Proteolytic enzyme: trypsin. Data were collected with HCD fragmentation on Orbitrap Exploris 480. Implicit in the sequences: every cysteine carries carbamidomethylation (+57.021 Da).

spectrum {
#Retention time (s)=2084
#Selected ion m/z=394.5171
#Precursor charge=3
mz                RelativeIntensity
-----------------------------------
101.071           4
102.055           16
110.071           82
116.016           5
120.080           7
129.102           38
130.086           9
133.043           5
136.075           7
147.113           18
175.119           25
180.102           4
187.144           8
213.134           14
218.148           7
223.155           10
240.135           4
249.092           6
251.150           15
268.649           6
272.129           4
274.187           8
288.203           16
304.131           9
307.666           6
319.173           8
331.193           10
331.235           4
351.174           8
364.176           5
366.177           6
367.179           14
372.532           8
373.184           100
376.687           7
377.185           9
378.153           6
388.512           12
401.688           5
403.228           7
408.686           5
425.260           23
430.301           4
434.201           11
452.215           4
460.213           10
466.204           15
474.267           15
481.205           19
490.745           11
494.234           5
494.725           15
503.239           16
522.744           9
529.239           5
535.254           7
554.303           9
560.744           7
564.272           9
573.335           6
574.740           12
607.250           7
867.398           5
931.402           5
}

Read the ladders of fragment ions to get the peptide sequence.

The neutral mass is 1180.529 Da for the 3+ precursor at m/z 394.5171.

y series, reading in from the C-terminus, initial value water plus a proton (19.018):
y1 175.119: +156.101 = R
y2 288.203: +113.084 = L/I
y3 425.260: +137.057 = H
y4 554.303: +129.043 = E
y? 931.402: +377.099 = an open gap
Gap between the last y ion and the whole peptide (MH+): 250.13 = possibly H + L/I (order not shown)

b ladder as read from the N-terminus, with a proton (1.007) as the base:
b2 251.150: +250.143 = possibly H + L/I (order not shown)
b3 366.177: +115.027 = D
b4 481.205: +115.028 = D

Joining the ladders at b 481.205 and y 554.303: 147.04 = M(+15.99)

Result: <gap 250.143>DDM(+15.99)EHLR, incomplete where a mass is shown. Leu and Ile weigh the same, so both are written L.

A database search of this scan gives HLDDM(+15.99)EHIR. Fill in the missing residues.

250.143 Da is HL, whose residues add up to 250.143.
The peptide's calculated mass is 1180.530 Da.

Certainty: 99%
Ion assignments: y1 (175.119), y2 (288.203), y3 (425.260), y3^2 (213.134), y4 (554.303), y5^2 (351.174), y6^2 (408.686), y7 (931.402), y7^2 (466.204), y8^2 (522.744), b2 (251.150), b3 (366.177), b4 (481.205), y4-18^2 (268.649), y5-64^2 (319.173), y6-64^2 (376.687), y7-64 (867.398), y7-64^2 (434.201), y8-64^2 (490.745), a2 (223.155), prec-64^3 (373.184), prec-18^3 (388.512), immonium E (102.055), immonium H (110.071)